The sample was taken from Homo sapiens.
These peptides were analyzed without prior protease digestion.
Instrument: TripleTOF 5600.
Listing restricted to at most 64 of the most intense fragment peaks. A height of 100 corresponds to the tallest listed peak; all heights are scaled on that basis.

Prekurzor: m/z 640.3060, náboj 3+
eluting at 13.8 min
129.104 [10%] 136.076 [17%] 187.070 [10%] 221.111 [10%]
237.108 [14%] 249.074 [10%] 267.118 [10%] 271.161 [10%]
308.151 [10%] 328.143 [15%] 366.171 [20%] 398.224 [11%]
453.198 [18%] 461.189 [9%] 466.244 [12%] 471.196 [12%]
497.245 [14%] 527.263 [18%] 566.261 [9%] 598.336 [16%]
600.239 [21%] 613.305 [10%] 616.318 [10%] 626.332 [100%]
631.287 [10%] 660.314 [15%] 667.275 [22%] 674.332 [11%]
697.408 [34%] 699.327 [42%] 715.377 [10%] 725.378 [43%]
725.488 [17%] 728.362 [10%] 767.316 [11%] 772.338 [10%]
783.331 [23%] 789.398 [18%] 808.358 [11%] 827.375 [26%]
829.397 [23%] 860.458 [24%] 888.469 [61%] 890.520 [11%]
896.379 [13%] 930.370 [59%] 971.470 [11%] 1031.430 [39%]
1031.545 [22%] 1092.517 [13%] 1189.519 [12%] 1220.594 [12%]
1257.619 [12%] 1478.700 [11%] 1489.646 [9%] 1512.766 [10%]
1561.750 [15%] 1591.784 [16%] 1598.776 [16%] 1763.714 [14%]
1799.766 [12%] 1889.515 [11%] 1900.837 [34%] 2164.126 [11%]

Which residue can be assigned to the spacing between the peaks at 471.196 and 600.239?
The residue mass of glutamate (E) is 129.043, which matches the gap of 129.043.

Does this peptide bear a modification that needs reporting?
The answer is no.

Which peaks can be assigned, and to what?
136.076	immonium Y
187.070	internal GE
453.198	y4-H2O+
471.196	y4+
527.263	internal PRSGE
598.336	a6+
600.239	y5+
626.332	b6+
660.314	b12++
697.408	a7+
699.327	y6+
725.378	b7+
827.375	y7+
860.458	a8+
888.469	b8+
930.370	y8+
971.470	b9-H2O+
1031.430	y9+
1092.517	b10+
1220.594	b11+

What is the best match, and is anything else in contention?
VPRSGEVYTCQVEHPSM
Conf.: 0.90

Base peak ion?
m/z 626.332, ion b6+, the first 6 residues (VPRSGE), charge 1+.

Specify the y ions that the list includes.
y4, y5, y6, y7, y8 and y9.